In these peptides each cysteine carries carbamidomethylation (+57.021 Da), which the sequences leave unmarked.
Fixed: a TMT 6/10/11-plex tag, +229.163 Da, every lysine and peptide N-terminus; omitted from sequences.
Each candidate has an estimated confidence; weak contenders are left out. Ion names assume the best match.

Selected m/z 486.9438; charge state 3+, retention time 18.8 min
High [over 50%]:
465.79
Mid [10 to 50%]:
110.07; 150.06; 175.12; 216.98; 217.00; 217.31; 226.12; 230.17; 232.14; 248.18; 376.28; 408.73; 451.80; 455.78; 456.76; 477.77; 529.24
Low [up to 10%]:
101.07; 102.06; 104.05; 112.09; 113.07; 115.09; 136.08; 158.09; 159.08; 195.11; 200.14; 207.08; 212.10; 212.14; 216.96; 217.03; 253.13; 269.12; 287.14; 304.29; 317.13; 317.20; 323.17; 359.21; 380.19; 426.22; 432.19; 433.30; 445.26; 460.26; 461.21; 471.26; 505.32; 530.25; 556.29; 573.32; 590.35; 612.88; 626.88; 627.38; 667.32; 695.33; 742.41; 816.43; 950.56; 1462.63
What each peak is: 150.06 (y1 +M), 207.08 (y2 +G), 432.19 (y4 +PQ), 529.24 (y5 +P), 317.20 (b1 +S), 445.26 (b2 +Q), 573.32 (b3 +Q), 465.79 (b4++ +K), 626.88 (b7++ +PPQ), 317.13 (y3-H2O), 556.29 (b3-NH3), 505.32 (b5-H2O++), 323.17 (internal PPQ), 380.19 (internal PPQG), 101.07 (imm Q), 104.05 (imm M), 230.17 (intact tag)
Top hit: SQQKPPQGM
Reliability: almost certain, 99%
Modified residues: only the fixed ones
Elemental formula: C57[13C]8H109N15[15N]2O18S
Share of listed intensity explained: 36%
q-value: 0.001
Taxon: Rattus norvegicus
Measured neutral mass: 1457.810 Da
Order not shown by the fragments: P6-Q7

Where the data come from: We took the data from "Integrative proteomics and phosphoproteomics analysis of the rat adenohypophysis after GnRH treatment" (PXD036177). The origin of the sample is Rattus norvegicus. Sample details: material: adenohypophysis; multiplexed conditions: negative control and GnRH (gonadorelin) treated. Digestion protease: trypsin. Run on Q Exactive HF, fragmented with HCD.